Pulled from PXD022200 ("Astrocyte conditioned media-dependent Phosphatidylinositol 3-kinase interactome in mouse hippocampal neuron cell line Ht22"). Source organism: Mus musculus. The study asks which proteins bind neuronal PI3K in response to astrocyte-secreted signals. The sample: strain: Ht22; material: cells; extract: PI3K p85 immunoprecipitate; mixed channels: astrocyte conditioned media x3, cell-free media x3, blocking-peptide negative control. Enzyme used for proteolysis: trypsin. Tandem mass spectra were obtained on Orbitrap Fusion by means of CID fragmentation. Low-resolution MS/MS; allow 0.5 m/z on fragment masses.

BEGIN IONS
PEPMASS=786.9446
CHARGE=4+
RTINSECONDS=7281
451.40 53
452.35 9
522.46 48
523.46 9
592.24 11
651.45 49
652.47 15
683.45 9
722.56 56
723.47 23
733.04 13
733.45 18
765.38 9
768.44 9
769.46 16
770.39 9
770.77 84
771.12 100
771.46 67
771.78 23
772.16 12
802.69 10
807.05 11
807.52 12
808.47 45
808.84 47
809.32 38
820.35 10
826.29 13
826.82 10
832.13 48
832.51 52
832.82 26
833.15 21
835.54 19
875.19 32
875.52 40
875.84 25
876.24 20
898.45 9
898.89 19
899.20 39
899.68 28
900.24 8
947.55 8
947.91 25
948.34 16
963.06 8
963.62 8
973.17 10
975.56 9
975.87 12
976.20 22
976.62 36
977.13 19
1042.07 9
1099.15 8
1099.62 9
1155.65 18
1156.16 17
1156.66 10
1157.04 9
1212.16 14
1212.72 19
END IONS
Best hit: (itraq8)-GFIQSLK(itraq8)DDPSQSANLLAEAK(itraq8)
Match confidence: confident
Modifications: an iTRAQ 8-plex tag on the N-terminus, an iTRAQ 8-plex tag on K7 and an iTRAQ 8-plex tag on K21 | Calculated monoisotopic mass: 3143.7595 Da | Mass error: -3.2 ppm | From protein: Immunoglobulin G-binding protein A (spa, P38507) | Taxon: Staphylococcus aureus | Precursor neutral mass: 3143.749 Da | Specificity: one end was not made by the enzyme
Peak identities: y1 451.40; y1 iso1 452.35; y2 522.46; y2 iso1 523.46; y3 651.45; y3 iso1 652.47; y4 722.56; y4 iso1 723.47; b4-NH3 733.45; b9++ 807.05; y5 835.54; b11++ 899.20; b12++ 963.06; b14++ 1042.07; b15++ 1099.15; b16++ 1155.65; b17++ 1212.16